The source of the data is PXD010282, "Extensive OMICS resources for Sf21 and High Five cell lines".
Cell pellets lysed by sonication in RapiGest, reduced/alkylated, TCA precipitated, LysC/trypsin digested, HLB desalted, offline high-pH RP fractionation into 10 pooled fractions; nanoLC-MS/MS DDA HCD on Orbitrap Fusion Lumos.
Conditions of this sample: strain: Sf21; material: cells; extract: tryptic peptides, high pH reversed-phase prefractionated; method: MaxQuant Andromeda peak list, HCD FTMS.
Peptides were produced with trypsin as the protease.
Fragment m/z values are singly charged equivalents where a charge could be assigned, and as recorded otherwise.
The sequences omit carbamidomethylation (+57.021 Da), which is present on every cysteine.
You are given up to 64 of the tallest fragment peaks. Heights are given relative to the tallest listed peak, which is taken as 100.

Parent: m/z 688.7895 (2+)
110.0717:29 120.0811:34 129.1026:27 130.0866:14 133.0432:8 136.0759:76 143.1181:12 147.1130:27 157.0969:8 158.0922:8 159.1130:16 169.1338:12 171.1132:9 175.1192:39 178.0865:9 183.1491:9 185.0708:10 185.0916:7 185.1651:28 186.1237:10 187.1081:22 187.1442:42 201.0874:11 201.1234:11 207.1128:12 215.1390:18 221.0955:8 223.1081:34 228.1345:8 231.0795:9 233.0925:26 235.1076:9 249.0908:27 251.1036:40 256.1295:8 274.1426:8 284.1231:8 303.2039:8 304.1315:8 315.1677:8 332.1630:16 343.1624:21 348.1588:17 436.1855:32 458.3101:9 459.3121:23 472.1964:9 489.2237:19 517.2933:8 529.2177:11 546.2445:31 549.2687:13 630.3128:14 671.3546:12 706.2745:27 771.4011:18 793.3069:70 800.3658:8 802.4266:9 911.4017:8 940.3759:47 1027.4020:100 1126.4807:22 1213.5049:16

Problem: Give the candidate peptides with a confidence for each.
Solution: YSVSFSCGPGCR
Confidence in the match: 99%

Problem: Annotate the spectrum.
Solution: 175.1192 -> y1 | 489.2237 -> y4 | 546.2445 -> y5 | 706.2745 -> y6 | 793.3069 -> y7 | 940.3759 -> y8 | 1027.4020 -> y9 | 1126.4807 -> y10 | 1213.5049 -> y11 | 251.1036 -> b2 | 158.0922 -> y1-17 | 472.1964 -> y4-17 | 529.2177 -> y5-17 | 233.0925 -> b2-18 | 332.1630 -> b3-18 | 223.1081 -> a2 | 159.1130 -> int. SV-28 | 187.1081 -> int. SV | 207.1128 -> int. SF-28 | 235.1076 -> int. SF | 120.0811 -> imm F | 133.0432 -> imm C(cam) | 136.0759 -> imm Y

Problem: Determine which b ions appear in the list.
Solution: b2.

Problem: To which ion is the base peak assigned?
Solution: m/z 1027.4020 represents y9, namely the last 9 residues (SFSCGPGCR), charge 1+.

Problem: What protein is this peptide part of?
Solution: Uncharacterized protein LOC118264046 (LOC118264046, A0A9R0CX16, Spodoptera frugiperda), residues 79 to 90; the same sequence is also encoded elsewhere (other genes: 1).

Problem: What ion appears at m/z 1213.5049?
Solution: m/z 1213.5049 is due to y11, that is, the last 11 residues (SVSFSCGPGCR), charge 1+.